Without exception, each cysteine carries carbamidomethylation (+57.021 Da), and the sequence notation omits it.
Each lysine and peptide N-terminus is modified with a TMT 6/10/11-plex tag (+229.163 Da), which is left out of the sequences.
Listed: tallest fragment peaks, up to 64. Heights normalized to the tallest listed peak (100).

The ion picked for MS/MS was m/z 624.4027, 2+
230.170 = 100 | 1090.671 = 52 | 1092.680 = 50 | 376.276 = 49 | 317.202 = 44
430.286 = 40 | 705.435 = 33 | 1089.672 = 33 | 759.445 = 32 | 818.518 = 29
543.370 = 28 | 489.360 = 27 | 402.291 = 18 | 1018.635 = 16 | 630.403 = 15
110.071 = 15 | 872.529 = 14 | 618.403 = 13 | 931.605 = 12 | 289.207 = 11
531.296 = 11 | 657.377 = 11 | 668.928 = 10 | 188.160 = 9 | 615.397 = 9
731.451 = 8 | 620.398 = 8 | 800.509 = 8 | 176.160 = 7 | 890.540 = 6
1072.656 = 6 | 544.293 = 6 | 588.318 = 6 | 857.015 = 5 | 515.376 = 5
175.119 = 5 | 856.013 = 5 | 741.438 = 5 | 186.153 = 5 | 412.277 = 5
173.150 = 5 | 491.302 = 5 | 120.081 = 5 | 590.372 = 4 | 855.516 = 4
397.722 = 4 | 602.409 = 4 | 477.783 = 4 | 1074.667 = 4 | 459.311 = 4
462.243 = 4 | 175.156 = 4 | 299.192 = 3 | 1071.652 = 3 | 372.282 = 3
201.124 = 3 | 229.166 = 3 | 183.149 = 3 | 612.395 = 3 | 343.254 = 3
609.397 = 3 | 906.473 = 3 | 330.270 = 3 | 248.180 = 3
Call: SILSELK
Certainty: about even, 50%
Could also be: SLLSELK (about even, 50%)
These differ only by I and L, which have the same mass.
Assigned peaks, assuming the first:
201.124 → LS internal
230.170 → whole tag
289.207 → a1
317.202 → b1
376.276 → y1
402.291 → a2
412.277 → b2-H2O
430.286 → b2
489.360 → y2
515.376 → a3
543.370 → b3
602.409 → a4
612.395 → b4-H2O
615.397 → parent-H2O 2+
618.403 → y3
630.403 → b4
705.435 → y4
731.451 → a5
741.438 → b5-H2O
759.445 → b5
800.509 → y5-H2O
818.518 → y5
872.529 → b6
931.605 → y6

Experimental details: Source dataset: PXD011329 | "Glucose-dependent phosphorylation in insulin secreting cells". The sample was sourced from Rattus norvegicus. Sample details: strain: INS-1E; material: cell lysate; medium: Krebs-Ringer bicarbonate HEPES buffer; multiplexed conditions: high glucose 16.7 mM and low glucose 2.5 mM at 5, 30 and 60 min. The proteins were cleaved with trypsin. For these measurements the instrument was LTQ Orbitrap Elite.